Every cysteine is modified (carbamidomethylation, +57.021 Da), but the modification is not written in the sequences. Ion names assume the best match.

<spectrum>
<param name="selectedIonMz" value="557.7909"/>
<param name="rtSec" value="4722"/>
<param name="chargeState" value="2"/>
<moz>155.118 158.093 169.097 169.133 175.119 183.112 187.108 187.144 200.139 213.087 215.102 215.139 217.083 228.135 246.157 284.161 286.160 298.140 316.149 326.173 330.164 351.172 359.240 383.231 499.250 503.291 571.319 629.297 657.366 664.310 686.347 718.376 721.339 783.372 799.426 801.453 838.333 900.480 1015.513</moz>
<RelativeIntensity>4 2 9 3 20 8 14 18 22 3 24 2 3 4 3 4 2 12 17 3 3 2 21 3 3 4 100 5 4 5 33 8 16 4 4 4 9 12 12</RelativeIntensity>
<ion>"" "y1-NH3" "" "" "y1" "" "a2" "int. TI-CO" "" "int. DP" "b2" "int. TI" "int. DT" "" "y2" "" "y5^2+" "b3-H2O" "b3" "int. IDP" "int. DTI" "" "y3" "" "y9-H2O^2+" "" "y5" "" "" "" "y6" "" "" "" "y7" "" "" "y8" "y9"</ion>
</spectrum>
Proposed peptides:
- VDTIDPDLAR | 0.99
Chemical formula: C47H79N13O18; Theoretical neutral mass: 1113.5666 Da; Precursor error: +0.6 ppm; Explained intensity: 72%; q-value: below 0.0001; From protein: GTPase Der (der, Q9HXJ8); Position in protein: 120-129; Taxon: Pseudomonas aeruginosa; Neutral mass: 1113.567 Da; Order not fixed by the main ion series: P6-D7

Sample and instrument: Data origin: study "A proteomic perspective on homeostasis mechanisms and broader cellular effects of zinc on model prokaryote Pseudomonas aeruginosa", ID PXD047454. Material from Pseudomonas aeruginosa PAO1 was analysed. Experimental condition: material: cells; medium: M9 minimal medium; time: 16 h (mid-log phase). The enzyme used for digestion was trypsin. The mass spectrometer used for acquisition was Q Exactive.